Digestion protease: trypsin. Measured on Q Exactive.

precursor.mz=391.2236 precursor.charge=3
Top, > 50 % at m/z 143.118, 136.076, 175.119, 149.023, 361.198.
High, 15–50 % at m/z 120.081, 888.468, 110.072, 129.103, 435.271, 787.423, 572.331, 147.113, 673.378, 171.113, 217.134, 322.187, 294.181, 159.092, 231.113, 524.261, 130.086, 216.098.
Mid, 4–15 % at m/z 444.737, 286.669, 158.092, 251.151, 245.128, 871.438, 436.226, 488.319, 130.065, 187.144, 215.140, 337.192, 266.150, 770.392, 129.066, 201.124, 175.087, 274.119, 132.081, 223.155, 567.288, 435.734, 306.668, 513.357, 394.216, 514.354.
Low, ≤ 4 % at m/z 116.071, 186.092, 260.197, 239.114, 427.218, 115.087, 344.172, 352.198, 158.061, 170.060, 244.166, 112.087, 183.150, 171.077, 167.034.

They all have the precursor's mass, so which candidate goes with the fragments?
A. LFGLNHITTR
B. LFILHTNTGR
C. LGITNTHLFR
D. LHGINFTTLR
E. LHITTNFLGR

Choice C, LGITNTHLFR. The matched b and y ions number 1 for A, 1 for B, 12 for C, 2 for D and 2 for E.

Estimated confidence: 0.99
What each peak is: 143.118 a(2), 175.119 y(1), 120.081 immonium F, 888.468 y(7), 110.072 immonium H, 435.271 y(3), 787.423 y(6), 572.331 y(4), 673.378 y(5), 171.113 b(2), 322.187 y(2), 216.098 internal-TN, 444.737 y(7)^2, 286.669 y(4)^2, 158.092 y(1)-NH3, 251.151 internal-HL, 871.438 y(7)-NH3, 436.226 y(7)-NH3^2, 187.144 internal-IT-CO, 215.140 internal-IT, 337.192 y(5)^2, 770.392 y(6)-NH3, 223.155 internal-HL-CO, 435.734 y(7)-H2O^2, 394.216 y(6)^2, 239.114 internal-TH, 352.198 internal-THL, 112.087 immonium R-NH3